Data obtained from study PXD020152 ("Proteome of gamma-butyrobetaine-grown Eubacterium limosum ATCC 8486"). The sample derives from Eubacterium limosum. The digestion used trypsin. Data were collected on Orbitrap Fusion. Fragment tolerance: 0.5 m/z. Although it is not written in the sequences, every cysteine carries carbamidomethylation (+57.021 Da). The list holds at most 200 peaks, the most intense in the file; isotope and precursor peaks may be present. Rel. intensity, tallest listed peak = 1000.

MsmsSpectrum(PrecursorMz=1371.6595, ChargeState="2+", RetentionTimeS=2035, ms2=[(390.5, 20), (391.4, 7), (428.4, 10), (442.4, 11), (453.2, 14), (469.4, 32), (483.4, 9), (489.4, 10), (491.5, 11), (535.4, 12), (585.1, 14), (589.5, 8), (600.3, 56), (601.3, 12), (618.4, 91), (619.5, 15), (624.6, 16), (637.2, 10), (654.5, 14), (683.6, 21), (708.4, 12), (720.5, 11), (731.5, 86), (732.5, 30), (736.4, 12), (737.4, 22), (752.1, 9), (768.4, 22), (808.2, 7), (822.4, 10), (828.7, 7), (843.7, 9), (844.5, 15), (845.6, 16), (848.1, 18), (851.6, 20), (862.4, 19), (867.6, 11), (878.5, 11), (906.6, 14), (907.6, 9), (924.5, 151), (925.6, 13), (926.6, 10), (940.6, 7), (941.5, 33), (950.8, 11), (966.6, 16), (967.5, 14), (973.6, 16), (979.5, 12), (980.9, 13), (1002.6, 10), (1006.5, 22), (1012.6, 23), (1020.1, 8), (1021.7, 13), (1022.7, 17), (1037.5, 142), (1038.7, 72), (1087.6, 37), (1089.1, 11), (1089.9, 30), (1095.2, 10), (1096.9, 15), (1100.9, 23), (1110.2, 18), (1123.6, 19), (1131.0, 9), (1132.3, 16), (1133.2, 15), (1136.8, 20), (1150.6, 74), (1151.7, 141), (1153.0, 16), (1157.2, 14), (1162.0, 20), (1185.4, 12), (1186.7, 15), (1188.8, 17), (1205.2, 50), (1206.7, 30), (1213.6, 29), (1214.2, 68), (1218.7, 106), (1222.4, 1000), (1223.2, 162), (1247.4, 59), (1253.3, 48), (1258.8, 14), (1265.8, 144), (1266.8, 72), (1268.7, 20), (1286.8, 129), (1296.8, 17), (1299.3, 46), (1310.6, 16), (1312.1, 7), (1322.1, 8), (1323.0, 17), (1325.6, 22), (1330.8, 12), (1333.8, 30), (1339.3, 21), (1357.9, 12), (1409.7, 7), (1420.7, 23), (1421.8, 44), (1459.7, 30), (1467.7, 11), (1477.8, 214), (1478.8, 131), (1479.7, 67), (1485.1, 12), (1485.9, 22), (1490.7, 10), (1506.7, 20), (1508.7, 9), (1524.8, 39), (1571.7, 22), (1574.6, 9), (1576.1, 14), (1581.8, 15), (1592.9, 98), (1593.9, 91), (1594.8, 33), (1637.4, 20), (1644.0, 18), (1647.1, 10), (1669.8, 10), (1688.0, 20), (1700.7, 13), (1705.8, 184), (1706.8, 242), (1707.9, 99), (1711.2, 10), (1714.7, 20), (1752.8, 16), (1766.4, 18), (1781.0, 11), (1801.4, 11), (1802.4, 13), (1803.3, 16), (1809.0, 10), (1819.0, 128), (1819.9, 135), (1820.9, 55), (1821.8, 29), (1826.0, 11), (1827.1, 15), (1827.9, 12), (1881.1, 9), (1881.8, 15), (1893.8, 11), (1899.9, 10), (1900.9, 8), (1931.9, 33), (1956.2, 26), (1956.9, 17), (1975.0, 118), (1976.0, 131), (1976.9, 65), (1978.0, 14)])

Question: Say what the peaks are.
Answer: 1222.4 is y22²⁺ | 1706.8 is y15 isotope | 1477.8 is y13 | 1705.8 is y15 | 924.5 is b9 | 1265.8 is b12 | 1037.5 is b10 | 1819.9 is y16 isotope | 1976.0 is y18 isotope | 1478.8 is y13 isotope | 1286.8 is y23²⁺ | 1819.0 is y16 | 1975.0 is y18 | 1218.7 is y10 | 1592.9 is y14 | 1593.9 is y14 isotope | 618.4 is y5 | 731.5 is y6 | 1150.6 is b11 | 1266.8 is b12 isotope | 600.3 is y5-H2O | 1524.8 is b15 | 1087.6 is y9 | 1459.7 is y13-H2O | 732.5 is y6 isotope | 1333.8 is y11 | 1420.7 is y12 | 768.4 is b7 | 1688.0 is y15-H2O | 1506.7 is b15-H2O | 619.5 is y5 isotope | 925.6 is b9 isotope

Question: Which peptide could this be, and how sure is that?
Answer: GIEPQQDGVILDGSDMNEIIEVNEK (prob. 0.99)

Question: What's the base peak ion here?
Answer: Identity of m/z 1222.4: y22²⁺ - the last 22 residues (PQQDGVILDGSDMNEIIEVNEK), charge 2+.

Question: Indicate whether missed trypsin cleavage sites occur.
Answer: There are none.

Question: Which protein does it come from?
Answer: FAD-binding oxidoreductase (PTZ04_11150, A0ABT5UPD2), residues 89 to 113 (other genes whose proteins hold it: 1).